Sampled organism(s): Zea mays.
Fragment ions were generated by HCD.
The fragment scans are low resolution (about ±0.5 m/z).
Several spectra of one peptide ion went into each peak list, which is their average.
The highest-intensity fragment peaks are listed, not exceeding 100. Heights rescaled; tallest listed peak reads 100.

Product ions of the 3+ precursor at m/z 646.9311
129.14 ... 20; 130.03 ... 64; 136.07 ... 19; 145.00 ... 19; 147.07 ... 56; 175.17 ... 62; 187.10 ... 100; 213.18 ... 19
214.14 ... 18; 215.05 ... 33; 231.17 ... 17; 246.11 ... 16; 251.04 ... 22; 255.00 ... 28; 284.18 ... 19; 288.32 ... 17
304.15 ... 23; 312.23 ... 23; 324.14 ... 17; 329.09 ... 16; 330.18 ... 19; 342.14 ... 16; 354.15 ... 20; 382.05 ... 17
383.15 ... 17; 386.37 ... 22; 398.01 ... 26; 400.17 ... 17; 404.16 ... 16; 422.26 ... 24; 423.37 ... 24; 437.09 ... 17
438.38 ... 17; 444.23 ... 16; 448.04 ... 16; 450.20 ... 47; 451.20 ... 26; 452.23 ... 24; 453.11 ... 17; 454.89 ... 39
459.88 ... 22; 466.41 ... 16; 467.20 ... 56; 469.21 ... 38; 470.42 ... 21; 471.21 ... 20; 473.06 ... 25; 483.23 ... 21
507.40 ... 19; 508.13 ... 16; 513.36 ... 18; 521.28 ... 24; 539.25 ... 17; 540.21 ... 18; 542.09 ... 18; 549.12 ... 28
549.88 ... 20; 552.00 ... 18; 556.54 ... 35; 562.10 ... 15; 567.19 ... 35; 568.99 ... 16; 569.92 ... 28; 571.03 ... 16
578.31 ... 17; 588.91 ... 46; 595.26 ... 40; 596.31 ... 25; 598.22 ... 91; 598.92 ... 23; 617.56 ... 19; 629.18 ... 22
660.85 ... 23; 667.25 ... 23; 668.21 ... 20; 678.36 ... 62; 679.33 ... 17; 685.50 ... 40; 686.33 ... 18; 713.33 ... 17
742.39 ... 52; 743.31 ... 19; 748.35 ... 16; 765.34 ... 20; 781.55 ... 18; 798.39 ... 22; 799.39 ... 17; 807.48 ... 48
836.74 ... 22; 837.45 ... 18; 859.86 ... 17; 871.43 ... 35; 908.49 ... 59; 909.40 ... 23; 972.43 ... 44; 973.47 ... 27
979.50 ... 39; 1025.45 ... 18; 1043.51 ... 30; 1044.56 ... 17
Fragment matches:
  175.17 y1+
  304.15 y2+
  467.20 y3+
  595.26 y4+
  742.39 y5+
  871.43 y6+
  972.43 y7+
  1043.51 y8+
  215.05 b2+
  382.05 b3+
  567.19 b5+
  578.31 y4-NH3+
  284.18 b3-H3PO4+
  469.21 b5-H3PO4+
  798.39 b8-H3PO4+
  187.10 a2+
  354.15 a3+
  539.25 a5+
  136.07 imm. Y
  743.31 y5+ isotope
  973.47 y7+ isotope
  1044.56 y8+ isotope
Top candidate: DVS[+79.9663]NASELATEM[+15.9949]QYER (0.70) or DVSNAS[+79.9663]ELATEM[+15.9949]QYER (0.20) or DVSNASELAT[+79.9663]EM[+15.9949]QYER (0.10)
The peaks do not settle the modification site.